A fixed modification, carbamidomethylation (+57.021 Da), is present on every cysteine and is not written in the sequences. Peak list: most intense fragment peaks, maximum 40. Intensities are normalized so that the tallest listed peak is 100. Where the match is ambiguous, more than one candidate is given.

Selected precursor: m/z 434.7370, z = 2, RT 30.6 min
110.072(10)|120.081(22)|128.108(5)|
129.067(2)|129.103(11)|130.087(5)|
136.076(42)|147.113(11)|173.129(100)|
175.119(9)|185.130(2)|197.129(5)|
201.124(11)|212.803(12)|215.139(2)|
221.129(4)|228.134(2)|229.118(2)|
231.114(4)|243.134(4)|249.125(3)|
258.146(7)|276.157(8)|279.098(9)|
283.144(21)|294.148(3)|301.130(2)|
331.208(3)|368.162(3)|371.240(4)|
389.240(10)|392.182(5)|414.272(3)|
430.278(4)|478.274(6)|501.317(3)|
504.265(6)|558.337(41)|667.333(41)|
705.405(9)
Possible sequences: {"YFGAVVGR": "99%"}
Modified residues: none; Formula: C41H61N11O10; Monoisotopic mass: 867.4603 Da; Share of listed intensity explained: 34%; Cleavages seen: 6 of 7; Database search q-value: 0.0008; Order not shown by the fragments: V6-G7
Labelled peaks:
imm F 120.081
imm Y 136.076
y1 175.119
internal-GAV 228.134
a2 283.144
y3 331.208
b3 368.162
y4 430.278
y5 501.317
y6 558.337
y7 705.405

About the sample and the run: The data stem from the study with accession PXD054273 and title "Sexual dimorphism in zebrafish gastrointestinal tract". Sample organism: Danio rerio. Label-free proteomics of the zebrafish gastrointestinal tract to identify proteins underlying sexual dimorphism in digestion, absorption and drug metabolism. Experimental condition: material: gastrointestinal tract. Peptides were produced with trypsin as the protease. Tandem mass spectra were obtained on Q Exactive HF by means of HCD fragmentation.